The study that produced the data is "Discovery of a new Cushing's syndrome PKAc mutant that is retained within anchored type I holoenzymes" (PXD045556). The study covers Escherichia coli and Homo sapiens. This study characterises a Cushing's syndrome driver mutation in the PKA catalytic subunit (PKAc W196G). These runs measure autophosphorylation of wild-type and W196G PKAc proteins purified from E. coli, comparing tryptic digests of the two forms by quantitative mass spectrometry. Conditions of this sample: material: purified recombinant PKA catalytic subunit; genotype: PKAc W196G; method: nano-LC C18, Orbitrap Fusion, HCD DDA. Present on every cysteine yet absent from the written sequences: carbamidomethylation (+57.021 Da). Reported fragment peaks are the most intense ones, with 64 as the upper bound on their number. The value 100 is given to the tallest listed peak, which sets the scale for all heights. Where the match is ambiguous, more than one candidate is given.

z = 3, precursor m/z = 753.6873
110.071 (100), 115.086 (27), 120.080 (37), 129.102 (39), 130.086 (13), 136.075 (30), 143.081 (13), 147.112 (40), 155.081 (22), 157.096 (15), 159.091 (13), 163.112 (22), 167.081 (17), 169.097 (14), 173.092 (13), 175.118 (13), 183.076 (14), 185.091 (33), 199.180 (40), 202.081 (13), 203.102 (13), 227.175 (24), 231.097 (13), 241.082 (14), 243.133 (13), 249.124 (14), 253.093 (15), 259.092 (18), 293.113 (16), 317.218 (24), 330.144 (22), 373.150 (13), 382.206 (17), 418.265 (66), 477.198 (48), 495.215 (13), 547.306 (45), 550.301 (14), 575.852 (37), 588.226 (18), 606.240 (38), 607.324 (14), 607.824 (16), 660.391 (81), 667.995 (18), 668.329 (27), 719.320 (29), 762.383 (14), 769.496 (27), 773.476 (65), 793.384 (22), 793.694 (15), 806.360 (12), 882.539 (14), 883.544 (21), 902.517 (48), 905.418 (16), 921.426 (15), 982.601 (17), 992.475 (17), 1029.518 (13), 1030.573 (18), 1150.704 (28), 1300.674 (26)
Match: AAPSYEELSNS(+79.97)QELLETGIK
Match confidence: 0.85
Alternatives: AAPSYEELS(+79.97)NSQELLETGIK (0.10)
The fragments leave the site open.
Modified residues: phosphorylation on S11 | Chemical formula: C94H152N23O39P | Monoisotopic mass: 2258.0355 Da | Matched intensity: 43% | Bond coverage: 9 of 19
Fragment ions (first sequence):
110.071 100 none
115.086 27 a2
120.080 37 none
129.102 39 y1-18
130.086 13 y1-17
136.075 30 immonium Y
143.081 13 b2
147.112 40 y1
155.081 22 none
157.096 15 none
159.091 13 none
163.112 22 none
167.081 17 none
169.097 14 none
173.092 13 none
175.118 13 none
183.076 14 none
185.091 33 none
199.180 40 none
202.081 13 none
203.102 13 none
227.175 24 none
231.097 13 none
241.082 14 none
243.133 13 none
249.124 14 none
253.093 15 none
259.092 18 none
293.113 16 none
317.218 24 y3
330.144 22 none
373.150 13 none
382.206 17 none
418.265 66 y4
477.198 48 PSYE internal
495.215 13 none
547.306 45 y5
550.301 14 y10-98^2
575.852 37 none
588.226 18 none
606.240 38 PSYEE internal
607.324 14 y11-98^2
607.824 16 y11-98^2+i
660.391 81 y6
667.995 18 none
668.329 27 none
719.320 29 PSYEEL internal
762.383 14 none
769.496 27 none
773.476 65 y7
793.384 22 none
793.694 15 none
806.360 12 none
882.539 14 none
883.544 21 none
902.517 48 y8
905.418 16 none
921.426 15 none
982.601 17 none
992.475 17 none
1029.518 13 none
1030.573 18 y9
1150.704 28 none
1300.674 26 y12-98